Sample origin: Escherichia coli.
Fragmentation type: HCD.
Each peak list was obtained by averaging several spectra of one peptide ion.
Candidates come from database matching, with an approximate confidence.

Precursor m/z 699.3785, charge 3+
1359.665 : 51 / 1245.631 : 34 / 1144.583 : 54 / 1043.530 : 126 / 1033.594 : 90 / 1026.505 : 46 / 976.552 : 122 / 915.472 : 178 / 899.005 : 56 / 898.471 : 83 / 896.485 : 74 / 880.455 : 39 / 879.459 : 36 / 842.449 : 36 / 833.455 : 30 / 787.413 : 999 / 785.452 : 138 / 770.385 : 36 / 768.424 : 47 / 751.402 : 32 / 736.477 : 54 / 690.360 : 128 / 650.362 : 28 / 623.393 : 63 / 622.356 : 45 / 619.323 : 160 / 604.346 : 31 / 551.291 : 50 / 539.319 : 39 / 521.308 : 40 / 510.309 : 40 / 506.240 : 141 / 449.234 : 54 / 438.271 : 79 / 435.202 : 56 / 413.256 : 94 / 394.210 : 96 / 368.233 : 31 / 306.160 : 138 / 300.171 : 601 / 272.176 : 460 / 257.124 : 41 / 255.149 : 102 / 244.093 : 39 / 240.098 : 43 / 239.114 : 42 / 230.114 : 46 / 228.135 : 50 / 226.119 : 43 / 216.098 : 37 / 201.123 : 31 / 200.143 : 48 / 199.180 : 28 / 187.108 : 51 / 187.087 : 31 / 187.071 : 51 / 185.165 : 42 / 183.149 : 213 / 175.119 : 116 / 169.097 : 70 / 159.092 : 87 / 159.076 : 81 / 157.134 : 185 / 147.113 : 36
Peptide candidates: {"WLIPLLN[Deamidated]TTQQPALAEMR": "99%"}
Mods: deamidation on N7
Formula: C95H154N24O27S
Bonds covered: 16 of 17
Residues the ladder does not order: W1-L2
Annotated peaks: 159.092 = immonium W, 169.097 = int(PA), 175.119 = y1, 226.119 = int(QP), 230.114 = int(TQ), 257.124 = int(QQ), 272.176 = a2, 300.171 = b2, 306.160 = y2, 394.210 = y7²⁺, 413.256 = b3, 435.202 = y3, 449.234 = y8-H2O²⁺, 506.240 = y4, 510.309 = b4, 619.323 = y5, 623.393 = b5, 690.360 = y6, 736.477 = b6, 770.385 = y7-NH3, 787.413 = y7, 842.449 = y15²⁺, 915.472 = y8, 1026.505 = y9-NH3, 1043.530 = y9, 1144.583 = y10, 1245.631 = y11